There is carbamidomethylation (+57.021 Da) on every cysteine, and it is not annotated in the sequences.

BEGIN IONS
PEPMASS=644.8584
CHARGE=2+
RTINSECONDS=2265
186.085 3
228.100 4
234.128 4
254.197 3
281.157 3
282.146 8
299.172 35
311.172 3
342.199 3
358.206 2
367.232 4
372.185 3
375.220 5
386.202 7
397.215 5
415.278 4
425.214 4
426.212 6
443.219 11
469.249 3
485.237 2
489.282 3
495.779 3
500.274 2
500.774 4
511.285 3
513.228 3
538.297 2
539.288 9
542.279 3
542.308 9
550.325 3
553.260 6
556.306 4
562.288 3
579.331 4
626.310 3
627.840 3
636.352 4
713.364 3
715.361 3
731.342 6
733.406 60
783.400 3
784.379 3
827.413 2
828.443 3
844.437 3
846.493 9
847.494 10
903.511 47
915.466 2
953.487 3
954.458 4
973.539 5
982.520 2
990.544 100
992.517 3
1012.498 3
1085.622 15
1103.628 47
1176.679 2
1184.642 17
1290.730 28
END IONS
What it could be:
  NALSGISGTLDLK, 99%
Molecular formula: C55H97N15O20; Monoisotopic mass: 1287.7034 Da; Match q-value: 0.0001; From protein: TonB-dependent receptor (CCNA_01021, A0A0H3C6A4); Measured neutral mass: 1287.702 Da
Labelled peaks:
186.09 → b_2
281.16 → b_3-H2O
282.15 → b_3-NH3
299.17 → b_3
342.20 → int(LDL)
358.21 → y_7-H2O++
375.22 → y_3
386.20 → b_4
425.21 → b_5-H2O
443.22 → b_5
495.78 → y_10++
538.30 → b_6-H2O
539.29 → b_6-NH3
556.31 → b_6
579.33 → y_12-NH3++
626.31 → b_7-NH3
636.35 → precursor-NH3++
733.41 → y_7
783.40 → b_9-H2O
784.38 → b_9-NH3
846.49 → y_8
847.49 → y_8 M+1
903.51 → y_9
990.54 → y_10
1012.50 → b_11-NH3
1085.62 → y_11-H2O
1103.63 → y_11

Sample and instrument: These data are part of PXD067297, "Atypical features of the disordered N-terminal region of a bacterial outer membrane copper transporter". The sample was prepared from Caulobacter vibrioides NA1000. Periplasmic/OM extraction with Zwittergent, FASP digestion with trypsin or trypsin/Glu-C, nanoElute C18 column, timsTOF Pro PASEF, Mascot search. Enzymatic digestion was performed using trypsin. The instrument used was timsTOF Pro.